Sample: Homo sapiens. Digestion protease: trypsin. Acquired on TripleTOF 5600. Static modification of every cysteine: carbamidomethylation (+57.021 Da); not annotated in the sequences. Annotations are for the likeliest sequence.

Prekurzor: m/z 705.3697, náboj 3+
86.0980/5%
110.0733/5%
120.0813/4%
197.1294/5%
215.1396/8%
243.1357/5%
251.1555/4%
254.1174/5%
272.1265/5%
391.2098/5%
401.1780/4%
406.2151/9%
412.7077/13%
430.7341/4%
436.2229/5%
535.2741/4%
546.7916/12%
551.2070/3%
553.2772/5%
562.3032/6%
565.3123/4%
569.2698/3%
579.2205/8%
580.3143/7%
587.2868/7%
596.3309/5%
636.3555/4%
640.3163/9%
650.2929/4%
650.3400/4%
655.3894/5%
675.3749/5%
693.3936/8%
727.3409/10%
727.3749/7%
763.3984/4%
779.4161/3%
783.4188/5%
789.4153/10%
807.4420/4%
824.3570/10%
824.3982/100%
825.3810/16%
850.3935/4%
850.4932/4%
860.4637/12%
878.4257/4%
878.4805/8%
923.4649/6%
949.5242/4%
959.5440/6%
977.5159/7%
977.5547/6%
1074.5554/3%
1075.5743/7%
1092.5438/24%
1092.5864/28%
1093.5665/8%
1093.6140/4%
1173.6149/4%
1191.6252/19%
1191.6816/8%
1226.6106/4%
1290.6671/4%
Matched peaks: L/I immonium (86.0980); H immonium (110.0733); F immonium (120.0813); internal VP (197.1294); a2 (215.1396); b2 (243.1357); internal PSS-H2O (254.1174); internal PSS (272.1265); y3 (406.2151); y7++ (412.7077); b8-H2O++ (430.7341); y4-H2O (535.2741); b10++ (546.7916); y4 (553.2772); b5-H2O (562.3032); b5 (580.3143); b11++ (596.3309); y5 (640.3163); b6-H2O (675.3749); b6 (693.3936); y6 (727.3409); b7-H2O (789.4153); b7 (807.4420); y7 (824.3982); b8-H2O (860.4637); b8 (878.4805); y8 (923.4649); b9-H2O (959.5440); b9 (977.5547); b10-H2O (1074.5554); b10 (1092.5864); b11-H2O (1173.6149); b11 (1191.6252); y12-NH3 (1290.6671)
Peptide matches:
1. EISLHLNAVDVVPSSFCVK - high
Mods: only the fixed ones
Elemental formula: C94H152N24O29S
Calculated mass: 2113.0878 Da
Bond coverage: 13 of 18
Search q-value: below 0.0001
Source protein: NACHT, LRR and PYD domains-containing protein 2 (NLRP2, Q9NX02)
Protein positions: 627-645
Neutral mass: 2113.087 Da
Residues whose order the peaks leave open: E1-I2, S3-H5, C17-K19